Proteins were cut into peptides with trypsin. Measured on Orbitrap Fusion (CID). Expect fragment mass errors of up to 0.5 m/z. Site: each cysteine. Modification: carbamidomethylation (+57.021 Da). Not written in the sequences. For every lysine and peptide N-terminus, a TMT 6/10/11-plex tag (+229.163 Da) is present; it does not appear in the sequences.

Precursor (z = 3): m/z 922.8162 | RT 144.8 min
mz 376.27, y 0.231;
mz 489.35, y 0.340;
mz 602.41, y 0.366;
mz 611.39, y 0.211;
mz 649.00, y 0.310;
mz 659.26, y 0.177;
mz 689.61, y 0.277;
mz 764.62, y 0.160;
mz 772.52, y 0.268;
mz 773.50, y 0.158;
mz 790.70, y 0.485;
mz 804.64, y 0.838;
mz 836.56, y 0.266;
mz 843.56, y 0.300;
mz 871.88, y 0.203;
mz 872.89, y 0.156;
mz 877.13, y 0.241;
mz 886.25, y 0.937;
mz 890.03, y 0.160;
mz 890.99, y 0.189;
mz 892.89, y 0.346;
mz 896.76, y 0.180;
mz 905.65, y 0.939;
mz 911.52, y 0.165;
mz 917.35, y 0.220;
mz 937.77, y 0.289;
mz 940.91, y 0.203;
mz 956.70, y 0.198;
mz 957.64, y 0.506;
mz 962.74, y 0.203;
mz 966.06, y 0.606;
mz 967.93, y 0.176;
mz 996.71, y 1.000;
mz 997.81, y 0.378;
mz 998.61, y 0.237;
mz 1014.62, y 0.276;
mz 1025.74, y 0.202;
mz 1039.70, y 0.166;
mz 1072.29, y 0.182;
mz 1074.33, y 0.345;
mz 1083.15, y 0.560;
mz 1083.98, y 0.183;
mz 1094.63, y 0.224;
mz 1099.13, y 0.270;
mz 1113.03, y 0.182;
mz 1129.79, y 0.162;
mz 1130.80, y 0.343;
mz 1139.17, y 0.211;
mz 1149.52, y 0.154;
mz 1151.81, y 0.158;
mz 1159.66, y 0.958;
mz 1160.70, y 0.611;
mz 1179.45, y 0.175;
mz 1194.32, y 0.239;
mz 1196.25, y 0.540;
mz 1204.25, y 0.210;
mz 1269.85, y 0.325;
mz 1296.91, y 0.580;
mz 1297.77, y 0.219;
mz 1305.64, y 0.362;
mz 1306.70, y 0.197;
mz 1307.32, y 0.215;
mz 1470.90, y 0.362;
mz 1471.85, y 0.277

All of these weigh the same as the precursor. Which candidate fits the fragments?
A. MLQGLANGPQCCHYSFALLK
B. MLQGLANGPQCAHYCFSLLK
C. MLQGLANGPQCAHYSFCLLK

B

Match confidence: secure, 99%
Matched peaks: y1 at 376.27, y2 at 489.35, y4 at 689.61, y5 at 836.56, y6 at 996.71, y7 at 1159.66, y8 at 1296.91, y8++ at 649.00, y10++ at 764.62, y13++ at 905.65, y14++ at 962.74, b4 at 659.26, b5 at 772.52, b6 at 843.56, b7 at 957.64, b8 at 1014.62, b12 at 1470.90, b13++ at 804.64, b14++ at 886.25, b15++ at 966.06, b16++ at 1039.70, b19++ at 1196.25, b9-NH3 at 1094.63, b10-H2O++ at 611.39, b18-H2O++ at 1130.80, y3 or b3 at 602.41, y12++ or b14-H2O++ at 877.13, y17++ or b17++ at 1083.15, b5 M+1 at 773.50, y6 M+1 at 997.81, y7 M+1 at 1160.70, y8 M+1 at 1297.77, b12 M+1 at 1471.85